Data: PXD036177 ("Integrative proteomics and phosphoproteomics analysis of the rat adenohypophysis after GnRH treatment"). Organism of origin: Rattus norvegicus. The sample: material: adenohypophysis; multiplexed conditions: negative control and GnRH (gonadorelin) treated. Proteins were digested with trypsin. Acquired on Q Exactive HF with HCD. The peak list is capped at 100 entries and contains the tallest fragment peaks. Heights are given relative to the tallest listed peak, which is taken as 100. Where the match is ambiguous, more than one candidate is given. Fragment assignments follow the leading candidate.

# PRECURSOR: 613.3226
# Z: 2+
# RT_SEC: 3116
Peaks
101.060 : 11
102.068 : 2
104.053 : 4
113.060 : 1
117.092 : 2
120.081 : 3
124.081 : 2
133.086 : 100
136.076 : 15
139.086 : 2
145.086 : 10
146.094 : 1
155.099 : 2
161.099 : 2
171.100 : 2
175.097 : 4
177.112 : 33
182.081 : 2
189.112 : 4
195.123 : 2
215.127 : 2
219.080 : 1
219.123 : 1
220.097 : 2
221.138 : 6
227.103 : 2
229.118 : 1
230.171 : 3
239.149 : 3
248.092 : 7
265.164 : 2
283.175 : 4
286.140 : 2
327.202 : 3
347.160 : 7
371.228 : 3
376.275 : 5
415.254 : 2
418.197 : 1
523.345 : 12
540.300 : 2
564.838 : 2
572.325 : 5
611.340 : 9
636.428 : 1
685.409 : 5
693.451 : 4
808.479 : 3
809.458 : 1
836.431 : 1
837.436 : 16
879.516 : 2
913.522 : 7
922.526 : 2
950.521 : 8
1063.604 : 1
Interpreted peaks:
* 182.08 = y1
* 572.33 = b3
* 685.41 = b4
* 913.52 = b6
* 104.05 = imm(M)
* 136.08 = imm(Y)
* 230.17 = intact tag
Match: (+229.16)-DNLLLDMY
Estimated confidence: possible
Measured neutral mass: 1224.631 Da